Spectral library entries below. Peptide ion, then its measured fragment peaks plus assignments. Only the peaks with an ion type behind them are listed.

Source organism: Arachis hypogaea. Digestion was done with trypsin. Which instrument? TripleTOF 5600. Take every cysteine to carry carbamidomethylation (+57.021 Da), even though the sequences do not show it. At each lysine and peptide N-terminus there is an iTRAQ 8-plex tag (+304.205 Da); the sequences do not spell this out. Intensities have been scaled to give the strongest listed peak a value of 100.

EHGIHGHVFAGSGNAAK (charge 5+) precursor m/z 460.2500
    110.071 96 = immonium H
    195.086 23 = int HG
    305.208 24 = whole tag
    434.249 48 = b1
    451.312 100 = y1
    522.354 22 = y2
    571.313 30 = b2
    628.328 45 = b3
    741.425 31 = b4
    850.480 14 = a5
    878.476 16 = b5
    935.496 21 = b6
    1044.558 78 = a7
    1072.551 65 = b7
    1143.626 14 = a8
    1171.609 22 = b8
    1318.671 14 = b9
    1446.746 19 = b11
    1515.763 14 = b12-H2O
Posterior probability: 0.99

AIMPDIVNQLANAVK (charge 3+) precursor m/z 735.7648
    305.211 22 = whole tag
    326.171 13 = int PDI
    376.247 62 = b1
    451.317 100 = y1
    489.335 66 = b2
    550.387 34 = y2
    620.366 56 = b3
    806.509 12 = y5
    832.451 54 = b5
    945.539 36 = b6
    1044.608 14 = b7
Posterior probability: 0.99

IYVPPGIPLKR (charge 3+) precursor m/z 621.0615
    136.075 91 = immonium Y
    158.092 24 = y1-NH3
    175.119 46 = y1
    252.133 23 = int PPG
    418.298 100 = b1
    553.360 22 = a2
    581.369 53 = b2
    680.431 43 = b3
    817.568 33 = y4
    1084.707 35 = y7
    1181.764 82 = y8
Posterior probability: 0.99

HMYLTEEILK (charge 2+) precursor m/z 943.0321
    414.276 36 = a1
    442.274 100 = b1
    451.323 42 = y1
    573.302 46 = b2
    736.389 38 = b3
    849.446 37 = b4
    935.586 22 = y5
    1079.551 35 = b6
    1208.589 24 = b7
    1312.769 26 = y8
    1321.673 24 = b8
Posterior probability: 0.99